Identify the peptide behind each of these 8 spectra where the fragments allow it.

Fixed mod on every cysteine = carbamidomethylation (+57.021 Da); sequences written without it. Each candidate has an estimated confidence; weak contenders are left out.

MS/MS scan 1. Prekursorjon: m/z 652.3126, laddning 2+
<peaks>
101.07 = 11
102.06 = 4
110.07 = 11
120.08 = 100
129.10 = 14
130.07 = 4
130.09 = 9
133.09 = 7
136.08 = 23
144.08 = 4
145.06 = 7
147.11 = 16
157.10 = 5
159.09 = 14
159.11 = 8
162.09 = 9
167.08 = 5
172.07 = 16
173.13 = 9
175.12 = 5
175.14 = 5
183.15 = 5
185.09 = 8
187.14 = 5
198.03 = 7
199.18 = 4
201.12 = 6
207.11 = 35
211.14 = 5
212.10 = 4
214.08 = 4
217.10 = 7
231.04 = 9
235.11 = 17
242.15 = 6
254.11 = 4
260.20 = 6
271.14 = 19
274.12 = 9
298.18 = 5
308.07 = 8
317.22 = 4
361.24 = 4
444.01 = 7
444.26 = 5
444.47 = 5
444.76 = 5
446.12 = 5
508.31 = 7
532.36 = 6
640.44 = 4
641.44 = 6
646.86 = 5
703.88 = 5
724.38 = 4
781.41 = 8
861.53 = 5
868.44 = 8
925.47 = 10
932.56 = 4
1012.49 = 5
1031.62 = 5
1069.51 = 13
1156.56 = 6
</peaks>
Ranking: unidentified
Neutral mass: 1302.611 Da

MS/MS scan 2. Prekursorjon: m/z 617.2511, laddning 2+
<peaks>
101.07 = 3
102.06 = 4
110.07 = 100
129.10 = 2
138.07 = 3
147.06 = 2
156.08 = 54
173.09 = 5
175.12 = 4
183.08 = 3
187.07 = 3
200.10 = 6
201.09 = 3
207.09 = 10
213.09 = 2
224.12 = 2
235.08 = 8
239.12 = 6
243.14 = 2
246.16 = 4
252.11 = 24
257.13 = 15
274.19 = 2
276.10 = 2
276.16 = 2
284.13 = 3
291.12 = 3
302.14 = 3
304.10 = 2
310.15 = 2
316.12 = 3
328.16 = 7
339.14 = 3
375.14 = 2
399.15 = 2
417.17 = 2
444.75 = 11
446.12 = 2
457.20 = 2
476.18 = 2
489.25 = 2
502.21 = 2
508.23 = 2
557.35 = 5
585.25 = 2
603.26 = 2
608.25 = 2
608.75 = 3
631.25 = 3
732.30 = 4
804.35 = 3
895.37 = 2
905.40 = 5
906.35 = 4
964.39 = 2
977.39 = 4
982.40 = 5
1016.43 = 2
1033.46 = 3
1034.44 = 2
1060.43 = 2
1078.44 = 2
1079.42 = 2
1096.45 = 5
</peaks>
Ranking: no confident match
Neutral mass: 1232.488 Da

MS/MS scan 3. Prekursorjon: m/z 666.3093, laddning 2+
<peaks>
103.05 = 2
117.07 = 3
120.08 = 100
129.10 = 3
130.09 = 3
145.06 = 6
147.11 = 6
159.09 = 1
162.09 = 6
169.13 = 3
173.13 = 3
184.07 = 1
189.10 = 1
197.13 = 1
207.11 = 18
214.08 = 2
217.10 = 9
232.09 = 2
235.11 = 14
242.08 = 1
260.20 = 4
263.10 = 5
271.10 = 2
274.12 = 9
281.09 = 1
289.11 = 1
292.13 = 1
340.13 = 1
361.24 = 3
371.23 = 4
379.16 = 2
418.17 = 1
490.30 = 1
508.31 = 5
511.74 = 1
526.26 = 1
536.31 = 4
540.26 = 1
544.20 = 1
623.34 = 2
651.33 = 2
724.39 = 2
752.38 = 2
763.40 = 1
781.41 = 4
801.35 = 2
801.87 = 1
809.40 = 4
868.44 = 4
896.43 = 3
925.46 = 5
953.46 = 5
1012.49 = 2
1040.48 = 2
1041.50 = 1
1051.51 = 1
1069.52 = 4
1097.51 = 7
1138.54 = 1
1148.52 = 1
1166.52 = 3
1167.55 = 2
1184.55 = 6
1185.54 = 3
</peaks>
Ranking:
- FDHPHS(ph)IGTIK (fairly confident)
- FDHPHSIGT(ph)IK (doubtful)
The doubt is over which residue is modified.
PTMs: phosphorylation on S6 | Intensity explained: 51% | Bond coverage: 5 of 10 | Neutral mass: 1330.604 Da
Peaks accounted for (best match):
<peaks>
103.05 = 2 unknown
117.07 = 3 unknown
120.08 = 100 immonium F
129.10 = 3 y1-H2O
130.09 = 3 y1-NH3
145.06 = 6 unknown
147.11 = 6 y1
159.09 = 1 unknown
162.09 = 6 unknown
169.13 = 3 unknown
173.13 = 3 unknown
184.07 = 1 unknown
189.10 = 1 unknown
197.13 = 1 unknown
207.11 = 18 unknown
214.08 = 2 unknown
217.10 = 9 unknown
232.09 = 2 unknown
235.11 = 14 a2
242.08 = 1 unknown
260.20 = 4 y2
263.10 = 5 b2
271.10 = 2 unknown
274.12 = 9 unknown
281.09 = 1 int(S(ph)I)
289.11 = 1 unknown
292.13 = 1 unknown
340.13 = 1 unknown
361.24 = 3 y3
371.23 = 4 unknown
379.16 = 2 unknown
418.17 = 1 unknown
490.30 = 1 unknown
508.31 = 5 unknown
511.74 = 1 unknown
526.26 = 1 y9-H2O++
536.31 = 4 unknown
540.26 = 1 unknown
544.20 = 1 unknown
623.34 = 2 unknown
651.33 = 2 unknown
724.39 = 2 unknown
752.38 = 2 unknown
763.40 = 1 unknown
781.41 = 4 unknown
801.35 = 2 unknown
801.87 = 1 unknown
809.40 = 4 unknown
868.44 = 4 unknown
896.43 = 3 unknown
925.46 = 5 unknown
953.46 = 5 unknown
1012.49 = 2 unknown
1040.48 = 2 unknown
1041.50 = 1 unknown
1051.51 = 1 y9-H2O
1069.52 = 4 y9
1097.51 = 7 unknown
1138.54 = 1 unknown
1148.52 = 1 unknown
1166.52 = 3 unknown
1167.55 = 2 unknown
1184.55 = 6 y10
1185.54 = 3 y10 M+1
</peaks>

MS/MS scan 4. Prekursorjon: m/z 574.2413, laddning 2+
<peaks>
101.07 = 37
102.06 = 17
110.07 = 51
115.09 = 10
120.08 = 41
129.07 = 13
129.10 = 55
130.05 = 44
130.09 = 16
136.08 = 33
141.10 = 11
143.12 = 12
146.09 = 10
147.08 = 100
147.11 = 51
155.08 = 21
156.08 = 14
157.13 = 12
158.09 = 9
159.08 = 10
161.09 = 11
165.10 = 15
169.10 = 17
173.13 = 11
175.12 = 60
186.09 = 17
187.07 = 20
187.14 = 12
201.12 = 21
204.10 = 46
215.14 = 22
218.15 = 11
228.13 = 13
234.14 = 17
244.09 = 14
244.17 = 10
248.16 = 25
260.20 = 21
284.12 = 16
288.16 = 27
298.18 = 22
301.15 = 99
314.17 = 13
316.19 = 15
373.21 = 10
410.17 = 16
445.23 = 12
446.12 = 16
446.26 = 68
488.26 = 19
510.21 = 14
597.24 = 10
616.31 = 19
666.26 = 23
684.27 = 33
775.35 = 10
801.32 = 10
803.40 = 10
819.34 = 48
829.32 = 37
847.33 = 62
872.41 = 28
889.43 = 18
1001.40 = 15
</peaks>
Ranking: not identified
Neutral mass: 1146.468 Da

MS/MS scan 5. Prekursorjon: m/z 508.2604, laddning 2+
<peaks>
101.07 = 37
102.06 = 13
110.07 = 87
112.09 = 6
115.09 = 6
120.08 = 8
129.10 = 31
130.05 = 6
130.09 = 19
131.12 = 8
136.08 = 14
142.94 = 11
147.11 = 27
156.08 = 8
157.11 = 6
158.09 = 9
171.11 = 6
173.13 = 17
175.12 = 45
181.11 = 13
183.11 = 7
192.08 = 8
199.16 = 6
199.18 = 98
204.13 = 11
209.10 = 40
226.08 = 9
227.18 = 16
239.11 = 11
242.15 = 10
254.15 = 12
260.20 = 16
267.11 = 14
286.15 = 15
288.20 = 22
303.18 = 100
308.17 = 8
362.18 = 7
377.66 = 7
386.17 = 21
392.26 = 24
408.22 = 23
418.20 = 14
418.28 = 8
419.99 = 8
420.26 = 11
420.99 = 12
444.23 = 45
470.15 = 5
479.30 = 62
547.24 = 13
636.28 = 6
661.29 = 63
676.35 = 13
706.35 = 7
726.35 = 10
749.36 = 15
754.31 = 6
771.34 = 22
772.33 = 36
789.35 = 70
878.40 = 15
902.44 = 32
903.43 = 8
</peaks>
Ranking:
- LLTY(ph)QGLK (fairly confident)
PTMs: phosphorylation on Y4 | Intensity explained: 33% | Bond coverage: 4 of 7 | Neutral mass: 1014.506 Da
Peaks accounted for:
<peaks>
101.07 = 37 immonium Q
102.06 = 13 unknown
110.07 = 87 unknown
112.09 = 6 unknown
115.09 = 6 unknown
120.08 = 8 unknown
129.10 = 31 y1-H2O
130.05 = 6 unknown
130.09 = 19 y1-NH3
131.12 = 8 unknown
136.08 = 14 immonium Y
142.94 = 11 unknown
147.11 = 27 y1
156.08 = 8 unknown
157.11 = 6 unknown
158.09 = 9 unknown
171.11 = 6 unknown
173.13 = 17 unknown
175.12 = 45 unknown
181.11 = 13 unknown
183.11 = 7 unknown
192.08 = 8 unknown
199.16 = 6 unknown
199.18 = 98 a2
204.13 = 11 unknown
209.10 = 40 unknown
226.08 = 9 unknown
227.18 = 16 b2
239.11 = 11 unknown
242.15 = 10 unknown
254.15 = 12 unknown
260.20 = 16 y2
267.11 = 14 unknown
286.15 = 15 unknown
288.20 = 22 unknown
303.18 = 100 unknown
308.17 = 8 unknown
362.18 = 7 unknown
377.66 = 7 unknown
386.17 = 21 y6-H2O++
392.26 = 24 unknown
408.22 = 23 unknown
418.20 = 14 unknown
418.28 = 8 unknown
419.99 = 8 unknown
420.26 = 11 unknown
420.99 = 12 unknown
444.23 = 45 unknown
470.15 = 5 unknown
479.30 = 62 unknown
547.24 = 13 unknown
636.28 = 6 unknown
661.29 = 63 unknown
676.35 = 13 unknown
706.35 = 7 unknown
726.35 = 10 unknown
749.36 = 15 unknown
754.31 = 6 unknown
771.34 = 22 y6-H2O
772.33 = 36 y6-NH3
789.35 = 70 y6
878.40 = 15 unknown
902.44 = 32 y7
903.43 = 8 y7 M+1
</peaks>

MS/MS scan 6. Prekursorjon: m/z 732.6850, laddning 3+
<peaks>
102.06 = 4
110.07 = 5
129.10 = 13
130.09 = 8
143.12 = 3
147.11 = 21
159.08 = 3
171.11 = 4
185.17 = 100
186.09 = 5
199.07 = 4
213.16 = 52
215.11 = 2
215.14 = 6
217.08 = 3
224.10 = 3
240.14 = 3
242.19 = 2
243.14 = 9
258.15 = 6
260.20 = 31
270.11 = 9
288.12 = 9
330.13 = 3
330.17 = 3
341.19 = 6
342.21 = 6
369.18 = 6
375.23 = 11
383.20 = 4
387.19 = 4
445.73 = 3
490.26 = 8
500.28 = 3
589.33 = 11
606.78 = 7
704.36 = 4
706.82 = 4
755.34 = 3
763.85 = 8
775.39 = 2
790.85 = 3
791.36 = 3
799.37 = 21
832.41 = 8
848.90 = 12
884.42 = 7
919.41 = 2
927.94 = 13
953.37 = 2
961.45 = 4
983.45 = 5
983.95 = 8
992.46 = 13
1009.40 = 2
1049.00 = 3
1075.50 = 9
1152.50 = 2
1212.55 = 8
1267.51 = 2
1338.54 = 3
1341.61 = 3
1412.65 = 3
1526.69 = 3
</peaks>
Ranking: not identified
Neutral mass: 2195.033 Da

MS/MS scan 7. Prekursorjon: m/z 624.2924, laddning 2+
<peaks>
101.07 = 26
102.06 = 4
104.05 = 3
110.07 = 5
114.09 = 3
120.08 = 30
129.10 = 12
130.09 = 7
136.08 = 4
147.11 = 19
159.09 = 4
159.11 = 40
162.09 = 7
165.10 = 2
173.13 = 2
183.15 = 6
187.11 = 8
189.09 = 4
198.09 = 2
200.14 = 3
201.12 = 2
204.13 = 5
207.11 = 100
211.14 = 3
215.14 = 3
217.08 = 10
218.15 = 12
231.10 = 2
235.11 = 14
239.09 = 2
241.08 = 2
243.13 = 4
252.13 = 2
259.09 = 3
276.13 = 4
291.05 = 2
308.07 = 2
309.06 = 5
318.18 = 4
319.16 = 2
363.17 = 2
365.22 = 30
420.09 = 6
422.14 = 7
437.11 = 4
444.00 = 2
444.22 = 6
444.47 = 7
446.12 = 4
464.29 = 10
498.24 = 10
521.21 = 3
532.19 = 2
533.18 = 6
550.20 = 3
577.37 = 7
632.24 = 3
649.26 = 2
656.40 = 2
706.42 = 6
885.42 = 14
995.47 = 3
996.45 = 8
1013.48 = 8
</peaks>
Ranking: no confident match
Neutral mass: 1246.570 Da

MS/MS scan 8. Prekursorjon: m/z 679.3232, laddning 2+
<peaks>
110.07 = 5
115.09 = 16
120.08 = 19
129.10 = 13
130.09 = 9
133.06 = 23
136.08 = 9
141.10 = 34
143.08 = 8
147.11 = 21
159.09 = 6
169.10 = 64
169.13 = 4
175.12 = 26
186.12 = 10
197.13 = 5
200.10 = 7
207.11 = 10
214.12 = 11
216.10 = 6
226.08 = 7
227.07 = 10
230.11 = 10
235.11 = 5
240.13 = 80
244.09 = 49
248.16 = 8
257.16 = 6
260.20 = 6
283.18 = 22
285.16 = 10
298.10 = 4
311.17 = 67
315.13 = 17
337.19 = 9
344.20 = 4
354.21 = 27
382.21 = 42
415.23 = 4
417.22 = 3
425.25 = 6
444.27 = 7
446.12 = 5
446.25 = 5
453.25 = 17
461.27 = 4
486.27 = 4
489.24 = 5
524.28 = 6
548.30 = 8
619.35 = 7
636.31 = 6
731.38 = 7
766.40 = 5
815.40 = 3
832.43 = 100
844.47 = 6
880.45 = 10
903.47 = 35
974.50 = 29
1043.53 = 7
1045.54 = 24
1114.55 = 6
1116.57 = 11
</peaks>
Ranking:
- PAAAAAAPPAS(ph)PER via the M+1 peak (confident)
PTMs: phosphorylation on S11 | Intensity explained: 41% | Bond coverage: 7 of 13 | Neutral mass: 1356.632 Da (M+1 peak)
Peaks accounted for:
<peaks>
110.07 = 5 unknown
115.09 = 16 unknown
120.08 = 19 unknown
129.10 = 13 unknown
130.09 = 9 unknown
133.06 = 23 unknown
136.08 = 9 unknown
141.10 = 34 a2
143.08 = 8 unknown
147.11 = 21 unknown
159.09 = 6 unknown
169.10 = 64 b2
169.13 = 4 unknown
175.12 = 26 y1
186.12 = 10 unknown
197.13 = 5 unknown
200.10 = 7 unknown
207.11 = 10 unknown
214.12 = 11 int(AAA)
216.10 = 6 unknown
226.08 = 7 unknown
227.07 = 10 unknown
230.11 = 10 unknown
235.11 = 5 unknown
240.13 = 80 b3
244.09 = 49 unknown
248.16 = 8 unknown
257.16 = 6 unknown
260.20 = 6 unknown
283.18 = 22 a4
285.16 = 10 int(AAAA)
298.10 = 4 unknown
311.17 = 67 b4
315.13 = 17 unknown
337.19 = 9 int(AAPP)
344.20 = 4 unknown
354.21 = 27 a5
382.21 = 42 b5
415.23 = 4 unknown
417.22 = 3 unknown
425.25 = 6 a6
444.27 = 7 unknown
446.12 = 5 unknown
446.25 = 5 unknown
453.25 = 17 b6
461.27 = 4 unknown
486.27 = 4 unknown
489.24 = 5 unknown
524.28 = 6 b7
548.30 = 8 unknown
619.35 = 7 unknown
636.31 = 6 unknown
731.38 = 7 unknown
766.40 = 5 unknown
815.40 = 3 unknown
832.43 = 100 unknown
844.47 = 6 unknown
880.45 = 10 unknown
903.47 = 35 unknown
974.50 = 29 unknown
1043.53 = 7 unknown
1045.54 = 24 unknown
1114.55 = 6 unknown
1116.57 = 11 unknown
</peaks>

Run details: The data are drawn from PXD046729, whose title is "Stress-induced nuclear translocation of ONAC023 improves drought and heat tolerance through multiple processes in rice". The sample derives from Oryza sativa. Experimental condition: strain: Zhonghua 11 (japonica); material: seedlings; extract: anti-FLAG immunoprecipitation, in-gel trypsin digest. Source instrument: LTQ Orbitrap Velos.